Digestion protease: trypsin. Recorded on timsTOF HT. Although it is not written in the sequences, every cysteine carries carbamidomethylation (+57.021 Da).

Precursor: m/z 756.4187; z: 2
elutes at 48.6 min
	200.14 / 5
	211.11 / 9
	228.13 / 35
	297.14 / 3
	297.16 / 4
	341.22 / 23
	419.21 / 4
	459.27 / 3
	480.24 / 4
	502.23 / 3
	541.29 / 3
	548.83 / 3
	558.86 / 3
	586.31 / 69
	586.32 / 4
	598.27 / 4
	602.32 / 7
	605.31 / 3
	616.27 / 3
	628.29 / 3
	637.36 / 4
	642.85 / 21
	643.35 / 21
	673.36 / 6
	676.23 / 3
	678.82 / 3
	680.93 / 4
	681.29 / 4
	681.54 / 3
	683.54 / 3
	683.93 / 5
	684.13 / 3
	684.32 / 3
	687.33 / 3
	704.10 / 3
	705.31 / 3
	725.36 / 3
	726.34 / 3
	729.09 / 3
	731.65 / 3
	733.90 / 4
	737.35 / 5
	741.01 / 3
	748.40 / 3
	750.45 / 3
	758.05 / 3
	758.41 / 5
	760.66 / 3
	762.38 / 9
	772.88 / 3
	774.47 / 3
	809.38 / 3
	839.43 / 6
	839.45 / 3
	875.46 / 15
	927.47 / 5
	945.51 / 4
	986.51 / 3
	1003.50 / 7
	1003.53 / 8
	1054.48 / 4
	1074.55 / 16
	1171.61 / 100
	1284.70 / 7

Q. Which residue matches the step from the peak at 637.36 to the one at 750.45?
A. The step is 113.09; leucine or isoleucine (L/I) has residue mass 113.08 and matches it.

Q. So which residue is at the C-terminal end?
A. Lysine [K].

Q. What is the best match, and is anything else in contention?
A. LNIPAQIQETAWK
Est. probability: 0.99

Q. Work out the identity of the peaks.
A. 200.14 (a2+); 211.11 (b2-NH3+); 228.13 (b2+); 297.16 (internal PAQ); 341.22 (b3+); 586.31 (y10++); 637.36 (b6+); 642.85 (y11++); 643.35 (y11++ isotope); 750.45 (b7+); 762.38 (y6+); 875.46 (y7+); 986.51 (y8-NH3+); 1003.53 (y8+); 1074.55 (y9+); 1171.61 (y10+); 1284.70 (y11+)

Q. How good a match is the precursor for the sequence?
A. Against the calculated m/z of 756.4145, the error is +5.6 ppm.